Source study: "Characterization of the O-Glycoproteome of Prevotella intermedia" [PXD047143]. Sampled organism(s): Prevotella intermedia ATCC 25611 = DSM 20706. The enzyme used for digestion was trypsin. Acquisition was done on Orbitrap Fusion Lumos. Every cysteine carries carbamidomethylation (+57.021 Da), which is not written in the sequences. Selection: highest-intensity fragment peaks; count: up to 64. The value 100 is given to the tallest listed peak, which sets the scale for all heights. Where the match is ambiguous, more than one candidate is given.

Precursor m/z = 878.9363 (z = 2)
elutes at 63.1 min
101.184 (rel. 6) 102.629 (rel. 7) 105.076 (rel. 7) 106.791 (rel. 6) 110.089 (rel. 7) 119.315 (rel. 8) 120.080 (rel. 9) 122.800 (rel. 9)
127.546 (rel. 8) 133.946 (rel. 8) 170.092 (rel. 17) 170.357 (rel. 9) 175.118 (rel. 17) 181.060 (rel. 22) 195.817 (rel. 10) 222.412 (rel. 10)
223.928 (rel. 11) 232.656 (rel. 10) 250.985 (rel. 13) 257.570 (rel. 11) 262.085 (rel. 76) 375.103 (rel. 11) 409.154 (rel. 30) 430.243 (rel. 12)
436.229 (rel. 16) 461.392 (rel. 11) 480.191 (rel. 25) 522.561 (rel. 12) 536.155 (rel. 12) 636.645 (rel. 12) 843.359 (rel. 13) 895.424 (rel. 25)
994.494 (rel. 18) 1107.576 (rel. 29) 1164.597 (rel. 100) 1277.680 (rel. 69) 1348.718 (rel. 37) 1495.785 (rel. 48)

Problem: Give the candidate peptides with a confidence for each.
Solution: NM[+15.9949]FALGLVCWLFNR
How sure: 99%

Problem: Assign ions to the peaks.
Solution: F immonium at 120.080 | y1 at 175.118 | b2 at 262.085 | b3 at 409.154 | y3 at 436.229 | b4 at 480.191 | y6 at 895.424 | y7 at 994.494 | y8 at 1107.576 | y9 at 1164.597 | y10 at 1277.680 | y11 at 1348.718 | y12 at 1495.785

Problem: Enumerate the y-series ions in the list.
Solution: y1, y3, y6, y7, y8, y9, y10, y11 and y12.